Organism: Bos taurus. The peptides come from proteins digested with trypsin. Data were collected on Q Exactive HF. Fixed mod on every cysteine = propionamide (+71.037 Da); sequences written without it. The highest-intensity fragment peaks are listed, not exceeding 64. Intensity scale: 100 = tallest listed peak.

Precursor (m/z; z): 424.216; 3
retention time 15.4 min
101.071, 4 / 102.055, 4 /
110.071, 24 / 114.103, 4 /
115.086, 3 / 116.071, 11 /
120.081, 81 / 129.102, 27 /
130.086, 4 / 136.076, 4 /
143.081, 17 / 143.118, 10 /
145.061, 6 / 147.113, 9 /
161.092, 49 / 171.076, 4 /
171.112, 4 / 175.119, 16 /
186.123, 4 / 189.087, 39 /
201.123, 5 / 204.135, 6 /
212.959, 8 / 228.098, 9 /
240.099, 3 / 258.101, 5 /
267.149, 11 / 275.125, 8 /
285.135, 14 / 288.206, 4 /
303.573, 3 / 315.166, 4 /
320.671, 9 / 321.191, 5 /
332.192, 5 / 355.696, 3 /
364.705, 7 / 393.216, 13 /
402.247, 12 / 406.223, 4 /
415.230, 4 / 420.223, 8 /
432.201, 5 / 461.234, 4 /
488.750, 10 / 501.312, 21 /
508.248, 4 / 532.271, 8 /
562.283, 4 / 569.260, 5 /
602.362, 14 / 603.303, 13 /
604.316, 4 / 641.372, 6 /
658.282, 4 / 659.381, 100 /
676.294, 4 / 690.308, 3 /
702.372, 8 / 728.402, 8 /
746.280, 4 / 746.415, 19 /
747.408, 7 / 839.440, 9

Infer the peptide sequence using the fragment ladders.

With m/z 424.216 and charge 3+, the precursor has a neutral mass of 1269.626 Da.

We read the y series from the C-terminus, starting from water plus a proton (19.018):
y1 147.113: +128.095 = K
y2 204.135: +57.022 = G
y3 332.192: +128.057 = Q
y4 461.234: +129.042 = E
y5 532.271: +71.037 = A
y6 603.303: +71.032 = A
y7 702.372: +99.069 = V
y8 839.440: +137.068 = H
MH+ minus the last y ion: 431.19 = unidentified residues

b series | from N-terminus | start H+ (1.007):
b(n) 432.201: +431.194 = unidentified residues
b(n) 569.260: +137.059 = H

What the steps support is <gap 431.194>HVAAEQGK; they leave the rest open.

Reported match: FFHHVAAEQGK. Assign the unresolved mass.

FFH weighs 431.196, for the gap of 431.194.
Its calculated mass is 1269.625 Da, and the precursor gives 1269.626.

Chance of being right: 0.99
Assigned peaks: immonium Q = 101.07, immonium E = 102.06, immonium H = 110.07, immonium F = 120.08, y1-18 = 129.10, y1-17 = 130.09, y1 = 147.11, y2-18 = 186.12, y2 = 204.14, a2 = 267.15, b4^2 = 285.14, y3-17 = 315.17, y3 = 332.19, y8^2 = 420.22, b3 = 432.20, y4 = 461.23, y9^2 = 488.75, y5 = 532.27, y10^2 = 562.28, b4 = 569.26, y6 = 603.30, y7 = 702.37, y8 = 839.44
Probable second peptide in the scan: TSGTVNIR, charge 2, m/z 424.23; its peaks: y1 = 175.12, b2 = 189.09, y3 = 402.25, y4 = 501.31, y5 = 602.36, y6 = 659.38, y7 = 746.42